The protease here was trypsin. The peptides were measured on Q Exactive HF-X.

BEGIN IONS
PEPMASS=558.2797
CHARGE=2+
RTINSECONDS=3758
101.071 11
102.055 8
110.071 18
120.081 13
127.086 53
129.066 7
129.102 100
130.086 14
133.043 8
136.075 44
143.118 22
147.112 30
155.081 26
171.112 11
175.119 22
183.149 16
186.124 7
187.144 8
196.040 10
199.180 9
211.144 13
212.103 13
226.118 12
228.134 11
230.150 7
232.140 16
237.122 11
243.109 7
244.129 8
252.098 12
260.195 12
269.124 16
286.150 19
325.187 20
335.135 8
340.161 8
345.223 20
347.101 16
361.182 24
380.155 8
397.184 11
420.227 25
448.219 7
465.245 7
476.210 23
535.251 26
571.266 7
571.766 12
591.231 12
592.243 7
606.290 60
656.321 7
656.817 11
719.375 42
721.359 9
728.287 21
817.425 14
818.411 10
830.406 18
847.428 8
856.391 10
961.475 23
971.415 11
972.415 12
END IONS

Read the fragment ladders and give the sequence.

With m/z 558.2797 and charge 2+, the precursor has a neutral mass of 1114.545 Da.

Here is the y series, read from the C-terminus and starting from water plus a proton (19.018):
y1 147.112: +128.094 = K
y2 260.195: +113.083 = L/I
y3 420.227: +160.032 = C(+57.02)
y4 535.251: +115.024 = D
y5 606.290: +71.039 = A
y6 719.375: +113.085 = L/I
y7 847.428: +128.053 = Q
y8 961.475: +114.047 = N
MH+ - last y ion: 154.08 = possibly G + P

b ladder as read from the N-terminus, with a proton (1.007) as the base:
b2 155.081: +154.074 = possibly G + P
b3 269.124: +114.043 = N
b4 397.184: +128.060 = Q

Combined: [154.074]NQLADC(+57.02)LK. These steps give only the mass of each gap. L = Leu or Ile.

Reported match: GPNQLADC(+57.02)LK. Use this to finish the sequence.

154.074 Da is GP, whose residues add up to 154.074.
Peptide mass: 1114.544 Da (calculated).

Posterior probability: 99%
Annotation: immonium Q (101.071); a2 (127.086); y1-H2O (129.102); y1-NH3 (130.086); immonium C(cam) (133.043); y1 (147.112); b2 (155.081); b3-NH3 (252.098); y2 (260.195); b3 (269.124); internal PNQ (340.161); internal ADC(+57.02) (347.101); b4-NH3 (380.155); b4 (397.184); y3 (420.227); y4 (535.251); y5 (606.290); y6 (719.375); y7-NH3 (830.406); y7 (847.428); y8 (961.475)